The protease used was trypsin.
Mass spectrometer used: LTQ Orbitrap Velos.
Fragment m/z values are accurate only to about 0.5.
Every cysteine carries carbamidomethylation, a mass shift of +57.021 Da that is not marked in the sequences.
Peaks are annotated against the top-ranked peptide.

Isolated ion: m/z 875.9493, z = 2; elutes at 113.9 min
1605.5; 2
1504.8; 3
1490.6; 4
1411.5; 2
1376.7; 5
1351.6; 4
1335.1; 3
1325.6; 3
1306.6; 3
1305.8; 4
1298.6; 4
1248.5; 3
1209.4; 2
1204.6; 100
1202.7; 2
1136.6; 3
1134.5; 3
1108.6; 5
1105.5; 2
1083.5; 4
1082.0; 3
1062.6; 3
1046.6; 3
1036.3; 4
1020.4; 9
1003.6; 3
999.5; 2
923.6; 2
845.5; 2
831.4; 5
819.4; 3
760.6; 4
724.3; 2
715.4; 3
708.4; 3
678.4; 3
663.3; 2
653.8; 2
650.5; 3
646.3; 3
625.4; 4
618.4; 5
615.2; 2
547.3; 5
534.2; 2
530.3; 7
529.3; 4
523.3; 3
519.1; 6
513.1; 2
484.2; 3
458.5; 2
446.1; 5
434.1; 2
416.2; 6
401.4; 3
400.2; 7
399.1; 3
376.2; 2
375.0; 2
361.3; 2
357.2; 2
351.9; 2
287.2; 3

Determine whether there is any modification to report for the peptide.
The answer is no.

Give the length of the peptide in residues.
Length: 17 residues.

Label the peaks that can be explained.
| m/z | ion |
|---|---|
| 416.2 | y4 |
| 618.4 | y6 +SD |
| 923.6 | y9 +YAA |
| 1020.4 | y10 +P |
| 1204.6 | y12 +PS |
| 1305.8 | y13 +T |
| 1376.7 | y14 +A |
| 547.3 | b5 |
| 1062.6 | b10 |
| 357.2 | b3-H2O |
| 529.3 | b5-H2O |
| 530.3 | b5-NH3 |
| 1202.7 | b12-H2O |
| 1105.5 | a11 |
| 1306.6 | y13 13C |

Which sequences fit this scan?
1. LFNATPSPYAASDAVAR: 99%

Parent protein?
Hypothetical_protein_conserved (LDBPK_322280, A0A3Q8ID72), residues 66 to 82; the same sequence is also encoded elsewhere (other genes: 2).

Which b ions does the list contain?
b5 and b10.